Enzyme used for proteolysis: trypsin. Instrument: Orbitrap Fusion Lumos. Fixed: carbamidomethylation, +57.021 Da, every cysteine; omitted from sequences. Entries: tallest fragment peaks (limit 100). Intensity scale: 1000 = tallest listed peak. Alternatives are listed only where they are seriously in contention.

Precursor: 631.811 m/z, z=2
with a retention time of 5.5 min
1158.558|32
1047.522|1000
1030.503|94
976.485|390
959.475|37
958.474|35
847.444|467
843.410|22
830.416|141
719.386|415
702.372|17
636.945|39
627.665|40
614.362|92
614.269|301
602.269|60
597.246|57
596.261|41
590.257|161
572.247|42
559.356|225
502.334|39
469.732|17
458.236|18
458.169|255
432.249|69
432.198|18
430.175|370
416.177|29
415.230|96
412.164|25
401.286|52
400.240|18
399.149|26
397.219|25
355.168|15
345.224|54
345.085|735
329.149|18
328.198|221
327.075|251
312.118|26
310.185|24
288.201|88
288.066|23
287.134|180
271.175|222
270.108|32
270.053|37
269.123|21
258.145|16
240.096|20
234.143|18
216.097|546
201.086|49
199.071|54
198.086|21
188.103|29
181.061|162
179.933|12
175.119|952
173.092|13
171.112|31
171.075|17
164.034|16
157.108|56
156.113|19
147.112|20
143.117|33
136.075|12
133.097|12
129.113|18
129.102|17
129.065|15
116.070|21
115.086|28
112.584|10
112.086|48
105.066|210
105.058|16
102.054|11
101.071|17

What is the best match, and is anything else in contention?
{"SQAEQCGTLIR": "near certain"}

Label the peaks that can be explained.
175.119 (y1) | 288.201 (y2) | 401.286 (y3) | 502.334 (y4) | 559.356 (y5) | 719.386 (y6) | 847.444 (y7) | 976.485 (y8) | 1047.522 (y9) | 216.097 (b2) | 287.134 (b3) | 416.177 (b4) | 157.108 (y1-H2O) | 271.175 (y2-NH3) | 830.416 (y7-NH3) | 958.474 (y8-H2O) | 1030.503 (y9-NH3) | 1158.558 (y10-NH3) | 198.086 (b2-H2O) | 199.071 (b2-NH3) | 269.123 (b3-H2O) | 270.108 (b3-NH3) | 399.149 (b4-NH3) | 188.103 (a2) | 173.092 (internal-AE-CO) | 201.086 (internal-AE) | 101.071 (imm. Q) | 102.054 (imm. E) | 112.086 (imm. R-NH3) | 129.113 (imm. R) | 959.475 (y8-H2O iso1)